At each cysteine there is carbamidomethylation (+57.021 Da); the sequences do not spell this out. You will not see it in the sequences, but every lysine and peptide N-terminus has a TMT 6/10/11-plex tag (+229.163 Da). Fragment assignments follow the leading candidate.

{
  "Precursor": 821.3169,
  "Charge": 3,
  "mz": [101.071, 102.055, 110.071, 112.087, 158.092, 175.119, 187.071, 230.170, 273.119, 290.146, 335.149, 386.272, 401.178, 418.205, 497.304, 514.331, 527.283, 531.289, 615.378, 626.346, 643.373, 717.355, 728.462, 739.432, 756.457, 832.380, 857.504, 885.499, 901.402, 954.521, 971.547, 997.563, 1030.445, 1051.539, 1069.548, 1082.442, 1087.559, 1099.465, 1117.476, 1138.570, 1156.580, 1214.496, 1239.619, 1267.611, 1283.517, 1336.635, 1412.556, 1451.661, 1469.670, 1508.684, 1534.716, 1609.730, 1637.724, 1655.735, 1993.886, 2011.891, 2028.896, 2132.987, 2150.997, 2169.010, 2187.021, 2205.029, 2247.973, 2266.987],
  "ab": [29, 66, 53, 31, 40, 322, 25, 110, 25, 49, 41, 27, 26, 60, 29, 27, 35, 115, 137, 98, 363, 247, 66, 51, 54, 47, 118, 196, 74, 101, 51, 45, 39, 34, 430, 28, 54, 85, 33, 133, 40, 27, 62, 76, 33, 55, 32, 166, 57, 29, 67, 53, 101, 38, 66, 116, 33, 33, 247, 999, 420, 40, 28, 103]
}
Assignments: 175.12 y1 +R, 290.15 y2 +D, 418.21 y3 +Q, 531.29 y4 +L, 717.36 y6 +GE, 832.38 y7 +D, 386.27 b1 +R, 514.33 b2 +Q, 643.37 b3 +E, 756.46 b4 +I, 885.50 b5 +E, 158.09 y1-NH3, 273.12 y2-NH3, 401.18 y3-NH3, 901.40 y8-H3PO4, 1030.45 y9-H3PO4, 497.30 b2-NH3, 626.35 b3-NH3, 739.43 b4-NH3, 954.52 b6-H3PO4, 1069.55 b7-H3PO4, 615.38 a3, 728.46 a4, 857.50 a5, 101.07 Imm-Q, 102.06 Imm-E, 112.09 Imm-R-NH3, 230.17 cleaved tag
Peptide: RQEIES[Phospho]DS[Phospho]ES[Phospho]DGELQDR
Certainty: strong, 85%
Also possible: anything else (very weak, 15%)
Calculated monoisotopic mass: 2460.9287 Da; Precursor mass error: +0.1 ppm; Explained intensity: 46%; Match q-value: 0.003; Measured neutral mass: 2460.929 Da; Residues whose order the peaks leave open: S6-S10, G12-E13

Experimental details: organism=Homo sapiens. Conditions of this sample: strain: SPC2 induced pluripotent stem cell line; material: iPSC-derived alveolar epithelial type 2 cells; time: day 113 of differentiation; medium: CK+DCI medium, 3D Matrigel alveolospheres. The proteins were cleaved with trypsin. Data acquired on Q Exactive HF-X. Processing: isotope clusters collapsed and converted to charge 1; other peaks left as measured.